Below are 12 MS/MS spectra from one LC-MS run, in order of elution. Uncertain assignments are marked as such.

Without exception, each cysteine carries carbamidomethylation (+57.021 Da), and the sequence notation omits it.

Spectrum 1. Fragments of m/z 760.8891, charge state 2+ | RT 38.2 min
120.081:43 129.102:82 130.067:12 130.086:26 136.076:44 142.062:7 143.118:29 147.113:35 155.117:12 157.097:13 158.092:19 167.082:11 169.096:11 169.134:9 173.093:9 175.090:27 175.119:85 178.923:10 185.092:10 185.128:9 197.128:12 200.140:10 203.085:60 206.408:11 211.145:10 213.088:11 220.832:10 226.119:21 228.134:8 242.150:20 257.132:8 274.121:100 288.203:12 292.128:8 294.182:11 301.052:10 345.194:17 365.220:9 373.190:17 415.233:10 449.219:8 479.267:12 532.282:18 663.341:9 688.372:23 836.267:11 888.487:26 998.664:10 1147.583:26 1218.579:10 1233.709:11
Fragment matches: 274.121: b3 | 175.119: y1 | 203.085: b2 | 175.090: a2 | 1147.583: y11 | 888.487: y9 | 688.372: y7 | 242.150: internal AAV | 158.092: y1-NH3 | 532.282: y5 | 345.194: a4 | 373.190: b4
Putative peptide: MAAVMQSLGVGKGDR at M+1 [99%]
Modified residues: none; Formula: C62H110N20O20S2; Share of listed intensity explained: 42%; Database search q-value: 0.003; Residues whose order the peaks leave open: M1-A2, M5-Q6, S7-L8, G9-V10, G11-D14

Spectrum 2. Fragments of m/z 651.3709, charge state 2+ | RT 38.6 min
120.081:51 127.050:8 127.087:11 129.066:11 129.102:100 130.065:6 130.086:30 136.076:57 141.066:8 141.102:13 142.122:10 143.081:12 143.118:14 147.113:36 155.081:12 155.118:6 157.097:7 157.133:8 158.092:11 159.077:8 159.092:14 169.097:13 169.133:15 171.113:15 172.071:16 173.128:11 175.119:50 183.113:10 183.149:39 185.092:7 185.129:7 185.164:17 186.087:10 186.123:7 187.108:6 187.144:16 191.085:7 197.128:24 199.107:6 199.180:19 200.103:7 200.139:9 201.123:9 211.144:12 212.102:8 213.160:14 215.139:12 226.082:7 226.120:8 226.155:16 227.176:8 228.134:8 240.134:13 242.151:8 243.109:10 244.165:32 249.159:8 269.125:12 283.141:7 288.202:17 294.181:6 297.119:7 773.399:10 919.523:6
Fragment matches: 129.102: y1-H2O | 120.081: imm(F) | 147.113: y1 | 244.165: y2 | 130.086: y1-NH3 | 172.071: b2 | 226.155: y2-H2O | 269.125: b3 | 919.523: y8
Putative peptide: GNPIKIEGTFPK at M+1 [60%]

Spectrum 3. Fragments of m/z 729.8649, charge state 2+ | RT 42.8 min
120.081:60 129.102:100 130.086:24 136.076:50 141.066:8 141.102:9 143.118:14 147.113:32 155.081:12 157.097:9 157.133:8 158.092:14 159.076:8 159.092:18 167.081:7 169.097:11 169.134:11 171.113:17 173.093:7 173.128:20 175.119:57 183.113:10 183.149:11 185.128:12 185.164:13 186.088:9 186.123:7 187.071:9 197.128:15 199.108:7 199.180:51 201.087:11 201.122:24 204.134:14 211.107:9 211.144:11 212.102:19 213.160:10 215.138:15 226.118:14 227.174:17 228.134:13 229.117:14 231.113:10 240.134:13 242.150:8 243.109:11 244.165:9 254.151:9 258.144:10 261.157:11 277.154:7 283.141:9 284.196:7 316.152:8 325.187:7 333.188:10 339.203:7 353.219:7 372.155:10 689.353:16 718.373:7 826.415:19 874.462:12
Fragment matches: 120.081: imm(F) | 175.119: y1 | 826.415: y8 | 689.353: y7 | 158.092: y1-NH3 | 333.188: y3 | 316.152: b3
Putative peptide: SDLFAVHGAVESAR [35%]

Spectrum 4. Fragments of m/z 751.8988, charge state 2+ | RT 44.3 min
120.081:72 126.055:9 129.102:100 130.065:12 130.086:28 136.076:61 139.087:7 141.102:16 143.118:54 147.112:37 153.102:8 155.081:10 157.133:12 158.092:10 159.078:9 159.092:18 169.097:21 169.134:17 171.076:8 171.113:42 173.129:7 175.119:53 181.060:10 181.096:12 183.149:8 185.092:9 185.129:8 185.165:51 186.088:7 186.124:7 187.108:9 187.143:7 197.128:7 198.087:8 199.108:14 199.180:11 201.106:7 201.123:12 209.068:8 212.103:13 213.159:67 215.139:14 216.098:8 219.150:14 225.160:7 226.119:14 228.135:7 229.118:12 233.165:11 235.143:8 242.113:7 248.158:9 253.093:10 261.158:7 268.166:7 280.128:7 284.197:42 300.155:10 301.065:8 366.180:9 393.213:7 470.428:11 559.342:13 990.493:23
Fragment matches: 129.102: y1-H2O | 213.159: b2 | 185.165: a2 | 284.197: b3 | 147.112: y1 | 130.086: y1-NH3 | 990.493: y9 | 559.342: y5 | 300.155: internal AVE | 248.158: y2
Putative peptide: LVAVEPSSCPTLTK at M+1 [75%]

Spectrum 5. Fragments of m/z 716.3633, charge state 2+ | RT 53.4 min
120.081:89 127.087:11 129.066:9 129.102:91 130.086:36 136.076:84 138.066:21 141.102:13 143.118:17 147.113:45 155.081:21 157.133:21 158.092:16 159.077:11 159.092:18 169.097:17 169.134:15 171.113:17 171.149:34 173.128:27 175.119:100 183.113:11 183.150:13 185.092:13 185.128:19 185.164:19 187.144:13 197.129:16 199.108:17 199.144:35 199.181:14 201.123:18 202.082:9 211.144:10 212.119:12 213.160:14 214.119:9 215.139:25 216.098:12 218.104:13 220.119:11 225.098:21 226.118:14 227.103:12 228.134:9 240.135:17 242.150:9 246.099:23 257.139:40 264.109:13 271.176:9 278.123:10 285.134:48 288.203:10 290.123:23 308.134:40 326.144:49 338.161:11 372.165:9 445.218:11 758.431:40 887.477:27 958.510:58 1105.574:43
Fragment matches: 175.119: y1 | 120.081: imm(F) | 958.510: y9 | 326.144: b3 | 1105.574: y10 | 308.134: b3-H2O | 758.431: y7 | 887.477: y8 | 159.092: imm(W) | 158.092: y1-NH3 | 288.203: y2 | 372.165: internal SHF | 271.176: y2-NH3
Putative peptide: TSHFAEGGWGIIR at M+1 [65%]; else TSHFAEGGWGILR at M+1 [30%]
These differ only by I and L, which have the same mass.

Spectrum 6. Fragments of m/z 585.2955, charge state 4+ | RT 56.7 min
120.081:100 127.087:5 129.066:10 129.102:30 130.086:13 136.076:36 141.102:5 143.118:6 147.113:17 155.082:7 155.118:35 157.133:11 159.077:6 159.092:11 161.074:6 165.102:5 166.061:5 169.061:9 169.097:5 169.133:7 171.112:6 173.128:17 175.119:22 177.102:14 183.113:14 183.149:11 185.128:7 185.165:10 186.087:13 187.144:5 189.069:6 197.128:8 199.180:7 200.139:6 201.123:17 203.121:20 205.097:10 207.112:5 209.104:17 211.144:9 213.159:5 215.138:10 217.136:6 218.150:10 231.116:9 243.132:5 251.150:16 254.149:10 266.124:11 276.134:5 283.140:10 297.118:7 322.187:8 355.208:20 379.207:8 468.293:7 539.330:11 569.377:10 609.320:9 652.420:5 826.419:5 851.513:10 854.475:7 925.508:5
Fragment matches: 120.081: imm(F) | 129.102: y1-H2O | 203.121: a2 | 355.208: y3 | 201.123: y2-NH3 | 147.113: y1 | 130.086: y1-NH3 | 539.330: y5 | 218.150: y2 | 609.320: b5 | 231.116: b2 | 322.187: internal AIH | 379.207: internal IHQ | 854.475: y8 | 468.293: y4 | 200.139: y2-H2O | 925.508: y9 | 652.420: y6
Putative peptide: VMIHQPMGGFQGQASDIAIHAK at M+2 [80%]; else VMIHQPMGGFQ(+0.98)GQASDIAIHAK at M+1 [5%]
Deamidation and a 13C precursor both add about 1 Da.

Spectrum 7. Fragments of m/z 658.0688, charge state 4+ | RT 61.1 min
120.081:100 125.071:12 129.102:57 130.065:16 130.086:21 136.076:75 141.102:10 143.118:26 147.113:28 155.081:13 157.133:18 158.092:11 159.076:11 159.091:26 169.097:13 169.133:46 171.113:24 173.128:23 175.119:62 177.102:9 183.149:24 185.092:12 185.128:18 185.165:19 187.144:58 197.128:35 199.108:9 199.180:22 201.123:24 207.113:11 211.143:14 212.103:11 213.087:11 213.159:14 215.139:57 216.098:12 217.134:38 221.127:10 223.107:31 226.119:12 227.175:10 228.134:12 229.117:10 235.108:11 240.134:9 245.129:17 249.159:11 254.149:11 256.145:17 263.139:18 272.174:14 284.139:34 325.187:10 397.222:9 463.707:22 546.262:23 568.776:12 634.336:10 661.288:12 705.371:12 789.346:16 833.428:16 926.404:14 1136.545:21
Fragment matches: 120.081: imm(F) | 175.119: y1 | 169.133: a2 | 197.128: b2 | 159.091: imm(W) | 546.262: y5 | 463.707: y8++ | 1136.545: y10 | 789.346: y7 | 926.404: y8 | 568.776: y10++ | 661.288: y6 | 226.119: internal GAP | 216.098: internal SGA | 158.092: y1-NH3 | 397.222: internal PWL
Putative peptide: VPFSANHSGAPWLEPIHQDANGER [90%]
Modified residues: none; Formula: C116H169N35O36; Share of listed intensity explained: 31%; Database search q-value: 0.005; Residues whose order the peaks leave open: V1-P2, F3-E14, P15-I16, A20-E23

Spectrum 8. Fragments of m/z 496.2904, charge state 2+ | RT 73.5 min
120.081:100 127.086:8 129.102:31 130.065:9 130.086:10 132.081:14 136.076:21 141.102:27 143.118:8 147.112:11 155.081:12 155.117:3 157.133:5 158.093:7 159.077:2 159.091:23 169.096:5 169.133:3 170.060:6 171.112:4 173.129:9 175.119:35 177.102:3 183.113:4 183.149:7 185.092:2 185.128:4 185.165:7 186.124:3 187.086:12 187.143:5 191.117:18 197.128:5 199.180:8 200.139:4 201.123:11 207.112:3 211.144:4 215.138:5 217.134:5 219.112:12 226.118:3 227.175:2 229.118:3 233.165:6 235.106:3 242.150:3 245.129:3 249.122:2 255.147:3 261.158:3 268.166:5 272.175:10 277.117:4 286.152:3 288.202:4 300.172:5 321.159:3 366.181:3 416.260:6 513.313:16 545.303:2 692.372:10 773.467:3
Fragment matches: 120.081: imm(F) | 175.119: y1 | 692.372: y6 | 158.093: y1-NH3 | 169.096: b2-NH3 | 186.124: b2 | 286.152: y3-NH3 | 545.303: y5
Putative peptide: KGLFLEAGR at M+1 [65%]

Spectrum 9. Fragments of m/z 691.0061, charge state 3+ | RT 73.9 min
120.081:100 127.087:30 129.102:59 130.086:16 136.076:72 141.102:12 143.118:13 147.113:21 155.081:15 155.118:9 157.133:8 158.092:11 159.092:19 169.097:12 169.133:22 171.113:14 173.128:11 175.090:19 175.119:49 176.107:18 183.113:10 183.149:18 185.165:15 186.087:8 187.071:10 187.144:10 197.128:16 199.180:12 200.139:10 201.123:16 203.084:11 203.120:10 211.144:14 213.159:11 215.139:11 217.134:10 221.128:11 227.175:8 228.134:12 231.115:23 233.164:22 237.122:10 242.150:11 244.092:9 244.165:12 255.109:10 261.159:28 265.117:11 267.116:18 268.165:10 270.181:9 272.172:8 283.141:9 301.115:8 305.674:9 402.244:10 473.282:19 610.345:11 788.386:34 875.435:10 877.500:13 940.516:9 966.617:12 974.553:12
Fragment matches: 120.081: imm(F) | 136.076: imm(Y) | 175.119: y1 | 473.282: y5 | 267.116: a2 | 877.500: y9 | 228.134: internal GGL | 974.553: y10 | 158.092: y1-NH3 | 610.345: y6 | 268.165: internal PGI | 402.244: y4 | 305.674: y6++ | 186.087: internal AGG
Putative peptide: MYTLGHDFMPPGIHAGGLR at M+1 [85%]
Modified residues: none; Formula: C93H140N26O24S2; Share of listed intensity explained: 33%; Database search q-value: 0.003; Residues whose order the peaks leave open: M1-M9, P11-I13, G16-L18

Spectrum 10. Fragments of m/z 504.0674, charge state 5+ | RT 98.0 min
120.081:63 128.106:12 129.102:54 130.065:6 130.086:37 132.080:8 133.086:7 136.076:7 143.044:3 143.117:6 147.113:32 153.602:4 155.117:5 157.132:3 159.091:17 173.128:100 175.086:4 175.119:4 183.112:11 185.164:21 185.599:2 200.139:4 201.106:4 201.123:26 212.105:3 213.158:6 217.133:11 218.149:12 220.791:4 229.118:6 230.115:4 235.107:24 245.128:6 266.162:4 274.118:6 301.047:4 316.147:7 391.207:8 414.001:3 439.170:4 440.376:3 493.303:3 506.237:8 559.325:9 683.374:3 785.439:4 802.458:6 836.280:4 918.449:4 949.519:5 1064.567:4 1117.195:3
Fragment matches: 173.128: a2 | 120.081: imm(F) | 129.102: y1-H2O | 130.086: y1-NH3 | 147.113: y1 | 201.123: b2 | 235.107: internal FS | 185.164: internal VL-CO | 159.091: imm(W) | 218.149: y2 | 217.133: internal PF-CO | 183.112: y3++ | 559.325: y5 | 391.207: internal FSR | 506.237: internal DFSR | 316.147: b3 | 213.158: internal VL | 802.458: y7 | 229.118: internal ID | 245.128: internal PF | 949.519: y8 | 200.139: y2-H2O | 230.115: internal TQ | 439.170: internal DWH | 266.162: internal HK | 785.439: y7-NH3 | 1064.567: y9 | 212.105: internal TQ-H2O
Putative peptide: SIDWHKPFTQVLDFSRPPFAK [90%]
Modified residues: none; Formula: C120H174N30O30; Share of listed intensity explained: 82%; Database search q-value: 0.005; Residues whose order the peaks leave open: S1-I2, W4-L12, S15-R16

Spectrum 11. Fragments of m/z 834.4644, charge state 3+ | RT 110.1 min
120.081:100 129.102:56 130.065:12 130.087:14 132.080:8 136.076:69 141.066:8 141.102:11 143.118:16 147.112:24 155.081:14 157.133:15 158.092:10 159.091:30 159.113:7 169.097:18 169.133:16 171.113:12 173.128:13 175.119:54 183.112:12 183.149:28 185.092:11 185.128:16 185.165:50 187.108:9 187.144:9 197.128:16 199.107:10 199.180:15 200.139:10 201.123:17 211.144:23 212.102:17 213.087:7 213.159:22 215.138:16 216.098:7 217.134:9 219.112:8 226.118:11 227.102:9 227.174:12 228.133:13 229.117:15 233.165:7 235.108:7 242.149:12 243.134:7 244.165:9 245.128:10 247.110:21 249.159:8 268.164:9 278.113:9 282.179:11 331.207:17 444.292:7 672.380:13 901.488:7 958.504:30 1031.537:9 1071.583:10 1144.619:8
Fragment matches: 120.081: imm(F) | 175.119: y1 | 185.165: a2 | 958.504: y9 | 213.159: b2 | 331.207: y3 | 672.380: y6 | 1071.583: y10 | 158.092: y1-NH3 | 1031.537: b9 | 1144.619: b10 | 901.488: y8 | 444.292: y4
Putative peptide: LVEEDKVFALVSVLGTQNNLGVR at M+1 [90%]
Modified residues: none; Formula: C111H186N30O35; Share of listed intensity explained: 31%; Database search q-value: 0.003; Residues whose order the peaks leave open: L1-V2, E3-A9, V11-V13, T16-Q17, G21-V22

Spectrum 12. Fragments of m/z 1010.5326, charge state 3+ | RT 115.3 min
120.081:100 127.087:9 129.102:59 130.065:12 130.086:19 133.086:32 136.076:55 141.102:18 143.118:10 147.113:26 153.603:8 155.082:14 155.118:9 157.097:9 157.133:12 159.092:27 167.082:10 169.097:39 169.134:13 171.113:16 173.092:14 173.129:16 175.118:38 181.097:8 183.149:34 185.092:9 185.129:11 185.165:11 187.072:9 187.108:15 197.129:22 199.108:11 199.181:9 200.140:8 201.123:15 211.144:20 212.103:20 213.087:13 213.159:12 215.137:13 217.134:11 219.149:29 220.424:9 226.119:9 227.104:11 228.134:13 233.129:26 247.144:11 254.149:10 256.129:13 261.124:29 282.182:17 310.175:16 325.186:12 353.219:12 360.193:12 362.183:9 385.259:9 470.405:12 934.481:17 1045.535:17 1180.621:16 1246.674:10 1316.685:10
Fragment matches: 120.081: imm(F) | 129.102: y1-H2O | 136.076: imm(Y) | 219.149: a2 | 147.113: y1 | 130.086: y1-NH3 | 282.182: internal PAI | 1045.535: y9 | 310.175: y2 | 1180.621: b11 | 228.134: internal VAG | 353.219: internal PAIA | 360.193: internal PYV | 247.144: b2 | 1316.685: y12
Putative peptide: FVPAIAMAHEIPYVATATVAGLHDLEYK at M+2 [60%]

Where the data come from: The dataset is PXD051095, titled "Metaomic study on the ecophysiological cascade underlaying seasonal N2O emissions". Long-term metaproteomics, resolved with metagenomes, was combined with ex situ kinetic tests to study the ecophysiology of a nitrous oxide (N2O)-emitting wastewater treatment plant community across seasons. The aim was to find the environmental and operational triggers of nitrification imbalance that lead to N2O emissions. Runs are activated sludge biomass samples collected over time. Bead-beating in TEAB/NaDOC/B-PER, TCA precipitation, urea, DTT/IAA, trypsin digestion, HLB SPE; nanoLC C18 150-min gradient on Q Exactive Plus, DDA top10 HCD. Experimental condition: organism: wastewater treatment plant microbial community; extract: total protein, tryptic peptides. Digestion enzyme: trypsin. MS/MS on Q Exactive Plus, fragmentation by HCD.